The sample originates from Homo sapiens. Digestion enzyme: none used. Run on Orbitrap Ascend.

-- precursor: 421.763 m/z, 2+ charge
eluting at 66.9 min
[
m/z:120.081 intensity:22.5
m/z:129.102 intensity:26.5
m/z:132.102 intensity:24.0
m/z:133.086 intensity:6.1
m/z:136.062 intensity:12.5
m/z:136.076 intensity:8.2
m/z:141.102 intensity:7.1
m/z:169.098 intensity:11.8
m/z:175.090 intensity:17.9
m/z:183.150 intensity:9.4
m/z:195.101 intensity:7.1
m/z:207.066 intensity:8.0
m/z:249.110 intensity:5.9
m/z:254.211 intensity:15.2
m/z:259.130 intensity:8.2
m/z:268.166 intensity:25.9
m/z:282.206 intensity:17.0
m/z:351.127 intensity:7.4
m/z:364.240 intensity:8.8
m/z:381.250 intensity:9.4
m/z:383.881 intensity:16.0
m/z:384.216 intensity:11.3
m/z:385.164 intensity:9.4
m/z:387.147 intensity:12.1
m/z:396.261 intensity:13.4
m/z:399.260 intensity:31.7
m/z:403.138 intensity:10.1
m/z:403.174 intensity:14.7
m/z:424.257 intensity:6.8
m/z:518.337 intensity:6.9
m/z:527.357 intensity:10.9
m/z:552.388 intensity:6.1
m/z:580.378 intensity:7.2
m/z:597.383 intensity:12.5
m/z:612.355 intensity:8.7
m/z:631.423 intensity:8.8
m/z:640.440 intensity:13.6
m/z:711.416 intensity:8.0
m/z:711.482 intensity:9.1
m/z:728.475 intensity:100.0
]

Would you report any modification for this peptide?
Negative.

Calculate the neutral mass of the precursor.
By the relation M = (m/z − 1.00728) × 2, M is 841.511 Da.

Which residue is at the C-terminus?
The residue is leucine or isoleucine (L/I).

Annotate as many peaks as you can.
132.102 -> y1, 175.090 -> a2, 268.166 -> int. PAV, 381.250 -> y4-H2O, 396.261 -> int. KPAV, 399.260 -> y4, 527.357 -> y5, 612.355 -> b6, 640.440 -> y6, 711.416 -> b7, 711.482 -> y7

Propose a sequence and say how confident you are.
1. MAIKPAVL: very strong

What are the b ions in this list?
b6 and b7.